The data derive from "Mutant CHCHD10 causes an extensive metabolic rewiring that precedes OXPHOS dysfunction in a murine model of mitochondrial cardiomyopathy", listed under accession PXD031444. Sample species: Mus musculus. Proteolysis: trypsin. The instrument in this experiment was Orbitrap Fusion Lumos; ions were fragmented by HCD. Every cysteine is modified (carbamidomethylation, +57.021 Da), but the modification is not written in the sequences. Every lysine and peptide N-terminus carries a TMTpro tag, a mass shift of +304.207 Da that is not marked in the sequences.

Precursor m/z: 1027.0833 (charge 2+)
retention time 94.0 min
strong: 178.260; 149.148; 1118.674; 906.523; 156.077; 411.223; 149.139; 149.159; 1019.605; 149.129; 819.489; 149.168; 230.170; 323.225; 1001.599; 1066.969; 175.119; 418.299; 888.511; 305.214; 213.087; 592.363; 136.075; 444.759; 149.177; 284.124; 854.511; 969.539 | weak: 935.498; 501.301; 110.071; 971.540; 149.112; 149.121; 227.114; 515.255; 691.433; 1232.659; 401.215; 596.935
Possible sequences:
1. ISSVQSIVPALEIANAH: 0.99
Chemical formula: C85[13C]7H154N22[15N]2O28
Error: -0.9 ppm
Explained intensity: 39%
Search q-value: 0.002
Neutral mass: 2052.152 Da
Residues the ladder does not order: P9-N15
Peak identities:
y1+ 156.077
y2+ 227.114
y9+ 935.498
b1+ 418.299
b3+ 592.363
b4+ 691.433
b5+ 819.489
b6+ 906.523
b7+ 1019.605
b8+ 1118.674
b6-H2O+ 888.511
b7-H2O+ 1001.599
internal PALE 411.223
immonium H 110.071
whole tag 305.214